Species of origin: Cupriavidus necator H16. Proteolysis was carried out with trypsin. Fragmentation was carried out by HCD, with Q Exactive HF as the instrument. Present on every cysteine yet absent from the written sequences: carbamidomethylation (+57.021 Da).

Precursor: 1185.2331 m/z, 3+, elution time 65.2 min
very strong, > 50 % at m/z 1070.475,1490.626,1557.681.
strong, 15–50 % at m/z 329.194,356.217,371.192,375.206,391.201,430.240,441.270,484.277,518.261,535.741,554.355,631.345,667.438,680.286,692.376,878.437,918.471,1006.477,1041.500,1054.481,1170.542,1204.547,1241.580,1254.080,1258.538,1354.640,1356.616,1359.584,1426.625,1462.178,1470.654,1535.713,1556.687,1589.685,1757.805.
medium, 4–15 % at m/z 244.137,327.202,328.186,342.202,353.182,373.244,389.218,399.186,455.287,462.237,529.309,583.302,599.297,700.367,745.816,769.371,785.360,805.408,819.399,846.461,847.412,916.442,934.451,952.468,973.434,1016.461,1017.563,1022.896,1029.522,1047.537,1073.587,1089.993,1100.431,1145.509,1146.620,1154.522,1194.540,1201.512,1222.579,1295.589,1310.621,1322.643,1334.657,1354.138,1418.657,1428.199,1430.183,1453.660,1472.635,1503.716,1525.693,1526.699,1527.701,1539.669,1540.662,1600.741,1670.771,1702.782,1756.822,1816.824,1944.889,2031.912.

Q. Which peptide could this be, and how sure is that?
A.
  IELQFSESLVTQFSGANLVMTGMPGMADHAPM[Oxidation]K, 98%

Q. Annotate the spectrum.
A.
m/z 327.202: y(3)-CH4SO+
m/z 353.182: int(ELQ-H2O)
m/z 356.217: b(3)+
m/z 371.192: int(ELQ)
m/z 389.218: int(LQF)
m/z 391.201: y(3)+
m/z 462.237: y(4)+
m/z 484.277: b(4)+
m/z 518.261: int(ELQF)
m/z 535.741: y(10)++
m/z 599.297: y(5)+
m/z 631.345: b(5)+
m/z 700.367: b(6)-H2O+
m/z 745.816: y(14)++
m/z 785.360: y(7)+
m/z 847.412: b(7)+
m/z 916.442: b(8)-H2O+
m/z 934.451: b(8)+
m/z 1006.477: y(10)-CH4SO+
m/z 1016.461: y(20)++
m/z 1029.522: b(9)-H2O+
m/z 1047.537: b(9)+
m/z 1070.475: y(10)+
m/z 1089.993: y(21)++
m/z 1145.509: y(22)-NH3++
m/z 1194.540: y(12)-CH4SO+
m/z 1201.512: y(11)+
m/z 1204.547: y(23)++
m/z 1254.080: y(24)++
m/z 1258.538: y(12)+
m/z 1295.589: y(13)-CH4SO+
m/z 1310.621: y(25)++
m/z 1354.138: y(26)++
m/z 1354.640: y(26)++ iso1
m/z 1359.584: y(13)+
m/z 1418.657: y(27)++
m/z 1426.625: y(14)-CH4SO+
m/z 1430.183: y(28)-CH4SO++
m/z 1453.660: y(28)-NH3++
m/z 1462.178: y(28)++
m/z 1490.626: y(14)+
m/z 1503.716: y(29)-CH4SO++
m/z 1525.693: y(15)-CH4SO+
m/z 1526.699: y(29)-H2O++
m/z 1535.713: y(29)++
m/z 1589.685: y(15)+
m/z 1702.782: y(16)+
m/z 1816.824: y(17)+
m/z 1944.889: y(19)+
m/z 2031.912: y(20)+

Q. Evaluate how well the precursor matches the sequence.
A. A theoretical m/z of 1185.2326 puts the error at +0.4 ppm.

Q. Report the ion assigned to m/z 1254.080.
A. The signal at m/z 1254.080 corresponds to y(24)++, namely the last 24 residues (VTQFSGANLVMTGMPGMADHAPMK), charge 2+.

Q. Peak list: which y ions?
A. y3, y4, y5, y7, y10, y11, y12, y13, y14, y15, y16, y17, y19, y20, y21, y23, y24, y25, y26, y27, y28 and y29.